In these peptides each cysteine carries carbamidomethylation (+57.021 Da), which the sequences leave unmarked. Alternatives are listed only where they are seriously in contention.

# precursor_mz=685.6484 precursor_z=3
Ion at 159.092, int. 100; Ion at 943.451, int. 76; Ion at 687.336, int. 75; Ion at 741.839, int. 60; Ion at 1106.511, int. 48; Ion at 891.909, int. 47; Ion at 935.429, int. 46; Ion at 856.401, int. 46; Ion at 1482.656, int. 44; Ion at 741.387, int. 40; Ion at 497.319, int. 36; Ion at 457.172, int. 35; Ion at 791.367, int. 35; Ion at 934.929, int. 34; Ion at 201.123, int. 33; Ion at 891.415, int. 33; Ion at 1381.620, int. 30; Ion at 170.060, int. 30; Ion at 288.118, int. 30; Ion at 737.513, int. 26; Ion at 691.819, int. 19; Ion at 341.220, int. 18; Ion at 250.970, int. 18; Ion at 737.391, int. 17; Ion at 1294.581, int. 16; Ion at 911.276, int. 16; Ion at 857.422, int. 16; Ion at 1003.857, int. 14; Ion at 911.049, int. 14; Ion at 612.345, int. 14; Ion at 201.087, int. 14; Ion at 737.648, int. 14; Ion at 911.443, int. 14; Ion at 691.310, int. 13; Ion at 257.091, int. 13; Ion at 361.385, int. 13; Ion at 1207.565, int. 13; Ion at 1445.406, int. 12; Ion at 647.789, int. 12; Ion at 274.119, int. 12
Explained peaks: 159.092 (imm(W)), 943.451 (y8), 741.839 (y13^2), 1106.511 (y9), 891.909 (y16^2 13C), 935.429 (y17^2 13C), 856.401 (y7), 1482.656 (y13), 741.387 (y6), 497.319 (y4), 791.367 (y14^2), 934.929 (y17^2), 201.123 (int. VT), 891.415 (y16^2), 1381.620 (y12), 288.118 (int. SAE), 341.220 (y3), 1294.581 (y11), 612.345 (y5), 201.087 (int. AE), 691.310 (y12^2), 1207.565 (y10), 647.789 (y11^2), 274.119 (b2)
Interpretation: WSAEVTSSTYSDEDRPPK
Probability: 99%
Not ruled out: none close
Precursor error: +0.2 ppm | Observed mass: 2053.923 Da | Stretches of unproven order: A3-E4, P16-K18

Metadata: The sample derives from Homo sapiens. The sample: material: cells; genotype: EGFR S1039A; treatment: EGF; extract: EGFR immunoprecipitate; method: AP-MS, Q Exactive. The digest was prepared with trypsin. Fragmentation type: HCD.